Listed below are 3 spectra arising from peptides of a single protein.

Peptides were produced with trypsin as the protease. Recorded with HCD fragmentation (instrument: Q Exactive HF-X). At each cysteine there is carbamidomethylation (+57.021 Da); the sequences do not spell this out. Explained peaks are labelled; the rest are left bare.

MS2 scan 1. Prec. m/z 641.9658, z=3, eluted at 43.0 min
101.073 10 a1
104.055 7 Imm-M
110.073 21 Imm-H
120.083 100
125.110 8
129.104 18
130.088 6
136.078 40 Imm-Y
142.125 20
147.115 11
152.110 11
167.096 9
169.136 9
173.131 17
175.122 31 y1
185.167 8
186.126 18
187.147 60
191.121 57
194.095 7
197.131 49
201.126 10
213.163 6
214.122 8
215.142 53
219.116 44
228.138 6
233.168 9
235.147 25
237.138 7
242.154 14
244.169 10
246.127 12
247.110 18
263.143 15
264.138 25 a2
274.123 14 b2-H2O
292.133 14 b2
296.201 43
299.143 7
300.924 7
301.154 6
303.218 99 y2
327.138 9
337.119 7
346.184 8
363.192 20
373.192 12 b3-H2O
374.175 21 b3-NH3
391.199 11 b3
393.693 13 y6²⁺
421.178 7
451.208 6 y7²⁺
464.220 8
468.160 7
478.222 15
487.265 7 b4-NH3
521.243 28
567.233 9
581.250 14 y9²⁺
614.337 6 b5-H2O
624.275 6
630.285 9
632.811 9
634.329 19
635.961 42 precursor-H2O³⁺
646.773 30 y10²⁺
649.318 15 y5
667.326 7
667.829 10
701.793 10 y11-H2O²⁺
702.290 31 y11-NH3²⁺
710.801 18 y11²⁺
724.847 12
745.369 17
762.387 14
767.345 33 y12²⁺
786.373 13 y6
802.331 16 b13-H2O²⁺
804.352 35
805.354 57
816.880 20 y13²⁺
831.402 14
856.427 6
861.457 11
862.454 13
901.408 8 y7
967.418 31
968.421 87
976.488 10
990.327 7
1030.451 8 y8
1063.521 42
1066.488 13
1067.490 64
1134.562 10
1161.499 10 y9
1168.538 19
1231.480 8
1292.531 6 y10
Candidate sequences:
- QYVLQMMEDHCADKR, 99%
Likely interfering peptide: LTVYYYDTDK (2+, m/z 640.81): y1 = 147.12, b2 = 215.14, y3 = 363.19, y4 = 478.22, y6 = 804.35, y7 = 967.42, y8 = 1066.49

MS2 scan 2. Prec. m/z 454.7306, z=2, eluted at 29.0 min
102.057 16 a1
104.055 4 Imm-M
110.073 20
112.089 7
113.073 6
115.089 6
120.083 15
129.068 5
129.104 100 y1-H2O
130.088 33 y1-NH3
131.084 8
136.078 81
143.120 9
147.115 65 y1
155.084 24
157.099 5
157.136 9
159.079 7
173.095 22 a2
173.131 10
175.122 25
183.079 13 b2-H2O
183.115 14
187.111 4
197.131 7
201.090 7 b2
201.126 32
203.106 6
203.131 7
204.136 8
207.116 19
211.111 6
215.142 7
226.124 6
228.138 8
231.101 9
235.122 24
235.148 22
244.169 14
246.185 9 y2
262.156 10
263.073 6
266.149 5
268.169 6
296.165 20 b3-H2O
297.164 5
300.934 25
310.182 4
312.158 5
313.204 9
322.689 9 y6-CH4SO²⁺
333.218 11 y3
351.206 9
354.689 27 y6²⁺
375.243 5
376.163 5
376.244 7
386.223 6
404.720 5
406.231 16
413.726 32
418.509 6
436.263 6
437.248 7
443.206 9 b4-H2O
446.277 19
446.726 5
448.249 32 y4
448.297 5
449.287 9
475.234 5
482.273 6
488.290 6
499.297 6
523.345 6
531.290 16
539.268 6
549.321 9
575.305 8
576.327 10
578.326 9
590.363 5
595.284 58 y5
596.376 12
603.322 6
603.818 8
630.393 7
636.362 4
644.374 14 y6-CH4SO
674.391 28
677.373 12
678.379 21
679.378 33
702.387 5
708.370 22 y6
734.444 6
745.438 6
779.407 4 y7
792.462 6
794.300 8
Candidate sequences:
- EALM(+15.99)DSVK, 99%

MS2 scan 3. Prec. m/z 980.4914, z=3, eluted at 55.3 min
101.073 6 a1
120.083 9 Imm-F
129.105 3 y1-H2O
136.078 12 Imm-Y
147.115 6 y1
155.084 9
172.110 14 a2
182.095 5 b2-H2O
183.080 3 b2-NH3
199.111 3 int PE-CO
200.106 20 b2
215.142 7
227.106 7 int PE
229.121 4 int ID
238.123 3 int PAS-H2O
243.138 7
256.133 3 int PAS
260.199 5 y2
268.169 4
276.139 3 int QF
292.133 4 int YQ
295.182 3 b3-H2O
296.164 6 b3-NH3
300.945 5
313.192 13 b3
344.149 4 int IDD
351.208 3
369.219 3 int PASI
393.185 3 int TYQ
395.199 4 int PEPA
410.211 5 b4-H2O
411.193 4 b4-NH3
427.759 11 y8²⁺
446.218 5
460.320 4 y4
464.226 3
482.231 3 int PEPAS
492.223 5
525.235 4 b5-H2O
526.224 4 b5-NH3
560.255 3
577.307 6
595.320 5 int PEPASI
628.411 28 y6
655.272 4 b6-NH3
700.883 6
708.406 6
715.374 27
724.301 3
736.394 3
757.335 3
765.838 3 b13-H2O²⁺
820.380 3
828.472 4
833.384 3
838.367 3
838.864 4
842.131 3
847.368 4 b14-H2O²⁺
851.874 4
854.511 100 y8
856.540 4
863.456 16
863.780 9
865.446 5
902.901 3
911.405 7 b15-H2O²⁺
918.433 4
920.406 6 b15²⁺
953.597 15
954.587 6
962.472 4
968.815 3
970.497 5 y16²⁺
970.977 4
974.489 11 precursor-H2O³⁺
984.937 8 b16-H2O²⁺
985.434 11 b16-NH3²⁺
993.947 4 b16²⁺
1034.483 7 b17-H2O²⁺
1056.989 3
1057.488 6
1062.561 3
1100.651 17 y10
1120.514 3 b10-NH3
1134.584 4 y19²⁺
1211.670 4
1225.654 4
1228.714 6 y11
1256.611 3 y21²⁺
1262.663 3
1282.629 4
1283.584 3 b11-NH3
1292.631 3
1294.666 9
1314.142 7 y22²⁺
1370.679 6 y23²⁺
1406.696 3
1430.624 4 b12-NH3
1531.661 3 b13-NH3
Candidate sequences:
- QAIDDESLQHYM(+15.99)TYQFVPEPASIIK, 99%

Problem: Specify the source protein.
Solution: asparagine synthase (glutamine-hydrolyzing) (asnB, A0A1D2LRT6, Brochothrix thermosphacta).

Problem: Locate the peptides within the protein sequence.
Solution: QAIDDESLQHYMTYQFVPEPASIIK (174-198), EALMDSVK (243-250), QYVLQMMEDHCADKR (579-593).

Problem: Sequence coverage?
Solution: 8% (48 of 633 residues).